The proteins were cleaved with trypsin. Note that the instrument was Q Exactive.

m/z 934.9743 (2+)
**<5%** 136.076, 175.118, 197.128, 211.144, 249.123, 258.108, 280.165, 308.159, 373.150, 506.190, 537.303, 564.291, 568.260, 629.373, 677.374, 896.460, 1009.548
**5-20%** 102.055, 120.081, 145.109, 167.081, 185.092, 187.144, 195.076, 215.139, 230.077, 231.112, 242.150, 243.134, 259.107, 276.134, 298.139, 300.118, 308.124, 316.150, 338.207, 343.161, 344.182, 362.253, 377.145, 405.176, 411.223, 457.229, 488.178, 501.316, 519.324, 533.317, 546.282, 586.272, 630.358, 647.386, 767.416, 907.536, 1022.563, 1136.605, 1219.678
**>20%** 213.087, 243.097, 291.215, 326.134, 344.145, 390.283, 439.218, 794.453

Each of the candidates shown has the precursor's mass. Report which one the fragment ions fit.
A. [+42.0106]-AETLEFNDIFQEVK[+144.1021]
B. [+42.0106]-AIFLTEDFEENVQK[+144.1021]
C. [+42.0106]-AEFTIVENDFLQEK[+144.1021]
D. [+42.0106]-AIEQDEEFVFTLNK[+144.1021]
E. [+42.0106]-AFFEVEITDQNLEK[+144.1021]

Choice A ([+42.0106]-AETLEFNDIFQEVK[+144.1021]).

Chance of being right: 99%
Fragment annotation:
102.055	Imm-E
120.081	Imm-F
145.109	tag ion
187.144	internal TL-CO
197.128	internal TL-H2O
215.139	internal TL
230.077	internal ND
243.097	b2
243.134	internal LE
258.108	internal QE
276.134	internal FQ
291.215	y1
316.150	a3
326.134	b3-H2O
343.161	internal NDI
344.145	b3
344.182	internal ETL
377.145	internal FND
390.283	y2
405.176	internal FQE
439.218	b4-H2O
457.229	b4
501.316	y3-H2O
506.190	internal EFND
519.324	y3
568.260	b5-H2O
586.272	b5
629.373	y4-H2O
630.358	y4-NH3
647.386	y4
794.453	y5
907.536	y6
1022.563	y7
1136.605	y8